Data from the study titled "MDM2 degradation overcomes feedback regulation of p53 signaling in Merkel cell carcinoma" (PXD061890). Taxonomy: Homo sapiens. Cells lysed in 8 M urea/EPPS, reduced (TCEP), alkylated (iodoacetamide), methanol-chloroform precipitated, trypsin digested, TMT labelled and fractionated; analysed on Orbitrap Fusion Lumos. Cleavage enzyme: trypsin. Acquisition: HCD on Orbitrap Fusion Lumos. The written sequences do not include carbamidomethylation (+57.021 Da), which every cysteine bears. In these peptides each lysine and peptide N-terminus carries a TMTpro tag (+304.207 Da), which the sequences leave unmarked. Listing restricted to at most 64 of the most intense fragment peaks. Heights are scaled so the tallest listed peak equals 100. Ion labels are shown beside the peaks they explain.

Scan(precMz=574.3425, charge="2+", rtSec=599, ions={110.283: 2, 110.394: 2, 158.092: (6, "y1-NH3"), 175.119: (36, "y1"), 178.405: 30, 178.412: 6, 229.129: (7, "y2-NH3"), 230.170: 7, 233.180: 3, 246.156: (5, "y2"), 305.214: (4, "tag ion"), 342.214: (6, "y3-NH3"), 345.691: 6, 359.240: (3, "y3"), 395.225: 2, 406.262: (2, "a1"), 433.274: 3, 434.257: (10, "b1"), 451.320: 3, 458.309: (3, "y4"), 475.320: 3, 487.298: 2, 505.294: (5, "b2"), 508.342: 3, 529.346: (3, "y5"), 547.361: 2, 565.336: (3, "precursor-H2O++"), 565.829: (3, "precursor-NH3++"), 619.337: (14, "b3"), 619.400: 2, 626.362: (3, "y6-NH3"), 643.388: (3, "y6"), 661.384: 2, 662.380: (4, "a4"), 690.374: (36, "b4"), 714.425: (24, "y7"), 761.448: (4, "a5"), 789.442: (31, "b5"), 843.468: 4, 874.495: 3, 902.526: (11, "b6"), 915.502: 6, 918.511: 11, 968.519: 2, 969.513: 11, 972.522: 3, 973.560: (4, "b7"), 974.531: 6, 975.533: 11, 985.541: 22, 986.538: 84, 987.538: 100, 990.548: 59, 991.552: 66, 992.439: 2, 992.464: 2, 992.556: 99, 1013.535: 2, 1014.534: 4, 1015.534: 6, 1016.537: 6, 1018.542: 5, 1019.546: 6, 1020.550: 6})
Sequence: EANAVLAR, secure
Mods: only the fixed ones | Monoisotopic mass: 1146.6682 Da | Precursor error: +2.0 ppm | Share of listed intensity explained: 27% | Cleavages seen: 7 of 7 | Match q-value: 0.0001 | Protein match: RalBP1-associated Eps domain-containing protein 2 (REPS2, Q8NFH8) | Organism: Homo sapiens | Observed mass: 1146.670 Da